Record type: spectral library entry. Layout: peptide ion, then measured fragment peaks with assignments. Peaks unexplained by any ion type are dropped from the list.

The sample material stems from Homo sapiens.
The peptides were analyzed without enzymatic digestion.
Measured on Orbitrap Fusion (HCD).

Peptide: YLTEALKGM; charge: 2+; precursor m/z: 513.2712
84.044 7 immonium E-18
84.081 15 immonium K-17
86.096 59 immonium L/I
136.076 100 immonium Y
150.058 4 y1
157.134 7 int. AL-28
185.128 3 int. AL
187.144 10 int. LT-28
201.087 3 int. EA
203.103 7 int. TE-28
207.080 5 y2
213.087 4 int. TE-18
215.139 6 int. LT
231.098 21 int. TE
242.187 7 int. LK
249.160 59 a2
277.155 28 b2
302.135 24 int. TEA
335.175 22 y3
375.197 6 y7(2+)
378.203 6 b3
415.219 7 int. LTEA
422.734 3 y8-18(2+)
448.259 10 y4
504.266 41 prec-18(2+)
519.296 14 y5
648.339 11 y6
691.365 3 b6
749.386 65 y7
819.462 2 b7
859.464 2 b8-17
862.470 5 y8
Confidence: 99%

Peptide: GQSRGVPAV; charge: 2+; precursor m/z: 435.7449
84.044 3 immonium Q-17
101.071 2 immonium Q
118.086 31 y1
141.102 12 int. PA-28
169.061 3 b2-17
169.097 24 int. PA
186.087 8 b2
189.123 5 y2
284.645 2 b6-17(2+)
286.176 62 y3
333.171 5 b7-17(2+)
341.685 20 b7(2+)
368.691 2 b8-17(2+)
377.204 28 b8(2+)
400.230 3 int. SRGV
401.226 2 a4
426.738 8 prec-18(2+)
429.221 9 b4
458.247 8 a5
486.242 12 b5
557.316 57 a6
568.282 3 b6-17
585.311 100 b6
685.399 13 y7
725.405 23 a8
753.400 47 b8
Confidence: 99%